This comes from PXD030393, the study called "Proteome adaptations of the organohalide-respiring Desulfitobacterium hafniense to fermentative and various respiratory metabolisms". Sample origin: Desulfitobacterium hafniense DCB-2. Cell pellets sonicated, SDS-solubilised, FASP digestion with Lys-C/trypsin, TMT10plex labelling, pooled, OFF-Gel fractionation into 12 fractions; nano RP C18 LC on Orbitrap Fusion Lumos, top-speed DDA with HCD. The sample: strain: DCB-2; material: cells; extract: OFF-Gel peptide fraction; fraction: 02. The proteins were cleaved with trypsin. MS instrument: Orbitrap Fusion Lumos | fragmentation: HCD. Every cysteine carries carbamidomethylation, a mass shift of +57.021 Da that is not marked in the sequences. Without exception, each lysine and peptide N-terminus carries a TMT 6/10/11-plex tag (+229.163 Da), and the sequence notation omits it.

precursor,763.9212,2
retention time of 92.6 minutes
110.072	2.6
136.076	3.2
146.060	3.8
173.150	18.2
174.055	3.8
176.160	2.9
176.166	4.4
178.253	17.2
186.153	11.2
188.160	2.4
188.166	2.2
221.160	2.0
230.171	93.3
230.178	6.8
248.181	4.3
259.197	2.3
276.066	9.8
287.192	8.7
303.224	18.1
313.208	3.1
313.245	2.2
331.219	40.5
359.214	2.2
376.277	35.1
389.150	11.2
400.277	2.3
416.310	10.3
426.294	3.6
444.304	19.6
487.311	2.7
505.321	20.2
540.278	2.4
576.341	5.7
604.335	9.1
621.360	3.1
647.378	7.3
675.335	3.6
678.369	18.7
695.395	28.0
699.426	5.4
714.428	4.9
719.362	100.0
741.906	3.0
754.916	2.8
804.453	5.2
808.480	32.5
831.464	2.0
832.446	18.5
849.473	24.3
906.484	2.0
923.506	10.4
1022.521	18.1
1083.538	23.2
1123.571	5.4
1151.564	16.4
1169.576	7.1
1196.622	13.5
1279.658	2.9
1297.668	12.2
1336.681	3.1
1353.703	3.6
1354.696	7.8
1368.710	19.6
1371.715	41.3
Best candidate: TICDIW[+3.9949]EK, probability 90%
Elemental formula: C62[13C]8H113N13[15N]2O20S | Calculated monoisotopic mass: 1525.8216 Da | Bond coverage: 7 of 7 | From protein: Sulfite reductase, dissimilatory-type alpha subunit (Dhaf_0252, B8G0Q1) | Location: 104-111 | Observed mass: 1525.828 Da | Residues the ladder does not order: none
Peak labels: b4 = 719.362 | whole tag = 230.171 | b1 = 331.219 | y1 = 376.277 | y4 = 808.480 | y3 = 695.395 | y6 = 1083.538 | y2 = 505.321 | b2 = 444.304 | y3-NH3 = 678.369 | b5 = 832.446 | a1 = 303.224 | b6 = 1022.521 | b7 = 1151.564 | y7 = 1196.622 | internal ICD = 389.150 | y5 = 923.506 | a2 = 416.310 | internal CD = 276.066 | b3 = 604.335 | a3 = 576.341 | a7 = 1123.571 | a5 = 804.453 | b2-H2O = 426.294 | precursor-H2O²⁺ = 754.916 | y2-H2O = 487.311 | y5-NH3 = 906.484